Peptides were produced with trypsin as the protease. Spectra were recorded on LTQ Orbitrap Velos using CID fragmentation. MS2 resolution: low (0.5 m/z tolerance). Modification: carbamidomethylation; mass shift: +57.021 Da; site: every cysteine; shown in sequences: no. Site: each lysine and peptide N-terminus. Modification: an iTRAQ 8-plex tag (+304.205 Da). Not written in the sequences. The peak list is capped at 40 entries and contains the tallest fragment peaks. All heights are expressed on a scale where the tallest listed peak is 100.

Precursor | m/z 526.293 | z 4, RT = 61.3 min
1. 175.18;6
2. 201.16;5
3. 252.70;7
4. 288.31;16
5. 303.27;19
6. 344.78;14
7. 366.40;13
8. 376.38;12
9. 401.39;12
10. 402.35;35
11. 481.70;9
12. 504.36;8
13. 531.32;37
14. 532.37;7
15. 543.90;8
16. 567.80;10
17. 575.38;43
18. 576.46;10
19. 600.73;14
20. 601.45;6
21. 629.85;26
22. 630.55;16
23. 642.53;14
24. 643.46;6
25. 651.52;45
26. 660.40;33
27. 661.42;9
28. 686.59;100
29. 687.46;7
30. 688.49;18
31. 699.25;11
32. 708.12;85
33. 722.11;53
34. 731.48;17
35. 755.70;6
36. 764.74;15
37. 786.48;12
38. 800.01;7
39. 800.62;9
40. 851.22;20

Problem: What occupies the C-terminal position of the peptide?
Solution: R (arginine).

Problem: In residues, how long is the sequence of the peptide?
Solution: 16 amino acid residues.

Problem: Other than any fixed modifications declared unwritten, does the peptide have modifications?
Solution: The answer is no.

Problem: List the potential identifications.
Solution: AQALLERDGLAEEVQR - almost certain

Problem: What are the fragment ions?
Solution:
* 175.18 = y1 +R
* 303.27 = y2 +Q
* 402.35 = y3 +V
* 531.32 = y4 +E
* 660.40 = y5 +E
* 731.48 = y6 +A
* 366.40 = y6^2+
* 651.52 = y11^2+
* 708.12 = y12^2+ +L
* 764.74 = y13^2+ +L
* 800.01 = y14^2+ +A
* 376.38 = b1 +A
* 504.36 = b2 +Q
* 252.70 = b2^2+
* 575.38 = b3 +A
* 288.31 = b3^2+
* 688.49 = b4 +L
* 344.78 = b4^2+
* 543.90 = b7^2+ +LER
* 601.45 = b8^2+ +D
* 629.85 = b9^2+ +G
* 686.59 = b10^2+ +L
* 722.11 = b11^2+ +A
* 786.48 = b12^2+ +E
* 851.22 = b13^2+ +E
* 755.70 = y13-H2O^2+
* 642.53 = y11-H2O^2+ or y5-H2O
* 532.37 = y4 iso1
* 576.46 = b3 iso1
* 661.42 = y5 iso1